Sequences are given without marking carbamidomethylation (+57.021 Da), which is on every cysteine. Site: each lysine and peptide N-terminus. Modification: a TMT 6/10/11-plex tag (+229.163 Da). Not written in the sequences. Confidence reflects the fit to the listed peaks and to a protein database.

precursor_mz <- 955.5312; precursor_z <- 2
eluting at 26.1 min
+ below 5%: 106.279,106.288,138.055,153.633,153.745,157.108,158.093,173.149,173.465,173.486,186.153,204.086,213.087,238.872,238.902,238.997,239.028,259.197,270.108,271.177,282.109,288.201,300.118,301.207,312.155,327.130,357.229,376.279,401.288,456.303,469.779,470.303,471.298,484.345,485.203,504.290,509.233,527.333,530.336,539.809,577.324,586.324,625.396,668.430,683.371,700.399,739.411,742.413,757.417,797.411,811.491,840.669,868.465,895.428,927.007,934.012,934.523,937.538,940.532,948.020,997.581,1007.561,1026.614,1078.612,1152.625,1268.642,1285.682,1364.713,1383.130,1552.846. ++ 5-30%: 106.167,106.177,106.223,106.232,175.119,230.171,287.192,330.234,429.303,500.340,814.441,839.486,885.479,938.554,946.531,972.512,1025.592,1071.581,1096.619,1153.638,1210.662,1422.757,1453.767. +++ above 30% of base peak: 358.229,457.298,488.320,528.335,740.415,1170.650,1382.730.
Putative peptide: GAVAPDVVSAGGPDSLLR, probability 99%
PTMs: only the fixed ones
Calculated mass: 1909.0472 Da
Backbone bonds with an ion: 16 of 17
Taxon: Chlamydomonas reinhardtii
Neutral mass: 1909.048 Da
What each peak is:
157.108  y1-H2O
158.093  y1-NH3
175.119  y1
213.087  internal PD
230.171  cleaved tag
259.197  a1
270.108  internal GPD
271.177  y2-NH3
282.109  internal PDS-H2O
287.192  b1
288.201  y2
300.118  internal PDS
312.155  internal PDV
327.130  internal GGPD
330.234  a2
358.229  b2
401.288  y3
429.303  a3
457.298  b3
471.298  y4-NH3
488.320  y4
500.340  a4
528.335  b4
586.324  y5-NH3
683.371  y6-NH3
700.399  y6
739.411  y7-H2O
740.415  b6
757.417  y7
797.411  y8-NH3
811.491  a7
814.441  y8
839.486  b7
885.479  y9
938.554  b8
946.531  prec-H2O^2+
972.512  y10
1025.592  b9
1071.581  y11
1078.612  b10-H2O
1096.619  b10
1153.638  b11
1170.650  y12
1210.662  b12
1268.642  y13-NH3
1285.682  y13
1364.713  y14-H2O
1382.730  y14
1422.757  b14
1453.767  y15
1552.846  y16

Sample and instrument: Species of origin: Chlamydomonas reinhardtii. Proteolysis was carried out with trypsin. Peptides were fragmented with HCD and the spectra were recorded on Orbitrap Fusion.